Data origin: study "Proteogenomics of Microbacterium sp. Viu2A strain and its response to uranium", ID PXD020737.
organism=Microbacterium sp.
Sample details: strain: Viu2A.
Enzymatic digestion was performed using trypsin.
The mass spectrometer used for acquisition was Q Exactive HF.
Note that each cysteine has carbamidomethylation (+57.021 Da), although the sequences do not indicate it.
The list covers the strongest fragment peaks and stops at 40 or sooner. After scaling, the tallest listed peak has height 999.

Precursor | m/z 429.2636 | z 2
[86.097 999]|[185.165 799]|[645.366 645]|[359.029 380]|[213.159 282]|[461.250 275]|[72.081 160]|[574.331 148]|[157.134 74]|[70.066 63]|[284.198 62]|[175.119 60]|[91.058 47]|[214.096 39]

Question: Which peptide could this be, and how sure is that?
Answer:
1. IVAITQGR	99%

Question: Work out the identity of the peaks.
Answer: y1 at 175.119 | y4 at 461.250 | y5 at 574.331 | y6 at 645.366 | b2 at 213.159 | b3 at 284.198 | a2 at 185.165 | Imm-V at 72.081 | Imm-L/I at 86.097